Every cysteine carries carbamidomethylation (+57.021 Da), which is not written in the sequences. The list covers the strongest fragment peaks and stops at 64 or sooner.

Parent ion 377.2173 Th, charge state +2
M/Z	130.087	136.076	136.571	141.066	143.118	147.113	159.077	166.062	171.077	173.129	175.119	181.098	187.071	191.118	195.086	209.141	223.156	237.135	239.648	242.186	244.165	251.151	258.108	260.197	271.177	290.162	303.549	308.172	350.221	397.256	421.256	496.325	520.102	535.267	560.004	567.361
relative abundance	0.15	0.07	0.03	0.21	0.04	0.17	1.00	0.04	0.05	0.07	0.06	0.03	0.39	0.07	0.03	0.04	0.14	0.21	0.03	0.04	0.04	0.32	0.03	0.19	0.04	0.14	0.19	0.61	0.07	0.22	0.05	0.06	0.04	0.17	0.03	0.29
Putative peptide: DAAVHLK, 98%
Calculated mass: 752.4181 Da; Error: +2.6 ppm; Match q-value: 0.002; Protein: Matrix metallopeptidase 20 (MMP20, F7BFH0); Residues: 395-401; Measured neutral mass: 752.420 Da; Order taken from the database: D1-A2
Ion assignments: [(130.087, "y1-NH3+"), (147.113, "y1+"), (159.077, "a2+"), (187.071, "b2+"), (209.141, "internal-VH-CO"), (223.156, "internal-HL-CO"), (237.135, "internal-VH"), (242.186, "y2-H2O+"), (251.151, "internal-HL"), (258.108, "b3+"), (260.197, "y2+"), (308.172, "internal-AVH"), (350.221, "internal-VHL"), (397.256, "y3+"), (421.256, "internal-AVHL"), (496.325, "y4+"), (567.361, "y5+")]

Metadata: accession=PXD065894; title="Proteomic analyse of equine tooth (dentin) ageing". Source organism: Equus caballus. Sample details: material: dentin. The proteins had been digested by trypsin. Mass spectrometer: Q Exactive HF.